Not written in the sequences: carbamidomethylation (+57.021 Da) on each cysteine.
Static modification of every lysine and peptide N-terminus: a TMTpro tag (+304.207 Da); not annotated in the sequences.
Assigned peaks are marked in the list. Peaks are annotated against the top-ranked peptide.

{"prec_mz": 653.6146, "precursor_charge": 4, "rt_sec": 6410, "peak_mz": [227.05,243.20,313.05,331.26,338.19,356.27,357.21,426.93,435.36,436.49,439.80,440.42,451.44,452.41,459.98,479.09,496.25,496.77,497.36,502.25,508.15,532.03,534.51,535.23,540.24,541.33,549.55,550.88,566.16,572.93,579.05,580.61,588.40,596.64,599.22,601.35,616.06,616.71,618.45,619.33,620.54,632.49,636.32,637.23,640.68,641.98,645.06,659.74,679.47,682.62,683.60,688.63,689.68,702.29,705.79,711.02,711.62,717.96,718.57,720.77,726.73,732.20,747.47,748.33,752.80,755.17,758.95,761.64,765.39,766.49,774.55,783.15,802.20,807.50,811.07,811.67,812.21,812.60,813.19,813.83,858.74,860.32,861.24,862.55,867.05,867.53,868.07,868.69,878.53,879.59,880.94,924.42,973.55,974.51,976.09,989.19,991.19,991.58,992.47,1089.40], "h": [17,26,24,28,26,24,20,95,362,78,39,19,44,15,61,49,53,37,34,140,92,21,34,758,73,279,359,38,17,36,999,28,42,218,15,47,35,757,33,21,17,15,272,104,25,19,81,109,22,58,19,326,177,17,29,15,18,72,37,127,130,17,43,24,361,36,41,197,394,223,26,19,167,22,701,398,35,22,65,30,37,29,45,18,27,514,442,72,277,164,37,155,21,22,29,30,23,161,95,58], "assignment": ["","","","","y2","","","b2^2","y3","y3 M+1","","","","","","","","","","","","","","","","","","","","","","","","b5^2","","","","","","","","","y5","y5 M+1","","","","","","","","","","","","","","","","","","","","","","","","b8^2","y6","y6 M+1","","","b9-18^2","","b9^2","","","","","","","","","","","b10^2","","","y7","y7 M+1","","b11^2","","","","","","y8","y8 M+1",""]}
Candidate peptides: {"KDPELWGSVLLESNPYR": "near certain"}
PTMs: only the fixed ones | Chemical formula: C107[13C]14H189N25[15N]4O34 | Error: -0.4 ppm | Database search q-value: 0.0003 | Observed mass: 2610.429 Da | Order not fixed by the main ion series: K1-D2, P3-L5, W6-S8, S13-N14, Y16-R17

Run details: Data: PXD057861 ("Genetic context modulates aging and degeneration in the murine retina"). The specimen is from Mus musculus. The sample: material: retina; mixed conditions: nine mouse strains at 4, 12 and 18 months, both sexes, plus pooled carrier channel. Protein cleavage by trypsin. MS instrument: Orbitrap Eclipse | fragmentation: CID. Expect fragment mass errors of up to 0.5 m/z.